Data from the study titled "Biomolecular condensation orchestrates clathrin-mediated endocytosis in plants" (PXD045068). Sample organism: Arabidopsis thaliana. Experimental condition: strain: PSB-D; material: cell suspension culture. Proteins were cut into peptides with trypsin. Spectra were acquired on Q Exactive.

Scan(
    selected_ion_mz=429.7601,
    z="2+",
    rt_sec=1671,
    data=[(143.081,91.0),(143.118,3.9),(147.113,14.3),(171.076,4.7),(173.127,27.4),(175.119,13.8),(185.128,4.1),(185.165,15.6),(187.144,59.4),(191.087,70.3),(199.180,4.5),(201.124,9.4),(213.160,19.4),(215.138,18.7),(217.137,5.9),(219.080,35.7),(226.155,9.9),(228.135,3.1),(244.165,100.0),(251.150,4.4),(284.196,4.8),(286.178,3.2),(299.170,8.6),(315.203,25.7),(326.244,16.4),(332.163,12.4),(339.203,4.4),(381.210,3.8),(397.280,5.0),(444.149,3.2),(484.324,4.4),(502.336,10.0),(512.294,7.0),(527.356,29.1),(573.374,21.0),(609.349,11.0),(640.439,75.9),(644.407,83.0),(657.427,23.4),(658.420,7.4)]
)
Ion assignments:
mz,ion
244.17,y2
640.44,y6
191.09,a2
219.08,b2
527.36,y5
315.20,y3
213.16,internal-LV
326.24,internal-LVL
185.17,internal-LV-CO
147.11,y1
332.16,b3
226.16,y2-H2O
397.28,internal-LVLA
284.20,internal-VLA
185.13,internal-LA
Candidate: SMLVLAPK
Certainty: 0.99
Not ruled out: -
Modified residues: none; Elemental formula: C39H71N9O10S; Calculated monoisotopic mass: 857.5045 Da; Precursor error: +1.4 ppm; Backbone bonds with an ion: 5 of 7; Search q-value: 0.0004; Neutral mass: 857.506 Da; Stretches of unproven order: S1-M2, V4-L5